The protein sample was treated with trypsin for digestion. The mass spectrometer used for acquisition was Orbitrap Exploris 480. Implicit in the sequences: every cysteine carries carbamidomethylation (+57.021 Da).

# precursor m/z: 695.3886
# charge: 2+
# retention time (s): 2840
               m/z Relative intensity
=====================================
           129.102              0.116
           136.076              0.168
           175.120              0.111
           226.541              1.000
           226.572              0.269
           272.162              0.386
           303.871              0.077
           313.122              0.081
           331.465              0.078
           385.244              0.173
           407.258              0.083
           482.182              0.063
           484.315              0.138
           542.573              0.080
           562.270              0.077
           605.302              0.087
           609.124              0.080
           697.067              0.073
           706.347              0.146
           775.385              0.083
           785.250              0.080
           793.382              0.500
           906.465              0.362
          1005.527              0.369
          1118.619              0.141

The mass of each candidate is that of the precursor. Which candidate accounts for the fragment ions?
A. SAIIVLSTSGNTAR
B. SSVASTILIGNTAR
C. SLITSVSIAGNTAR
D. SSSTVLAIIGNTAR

Final answer: A, SAIIVLSTSGNTAR. In terms of matched b and y ions, the counts are 10 for A, 1 for B, 1 for C and 1 for D.

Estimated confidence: 0.99
Fragment annotation:
- y1, 175.120
- y6, 605.302
- y7, 706.347
- y8, 793.382
- y9, 906.465
- y10, 1005.527
- y11, 1118.619
- b3, 272.162
- b4, 385.244
- b5, 484.315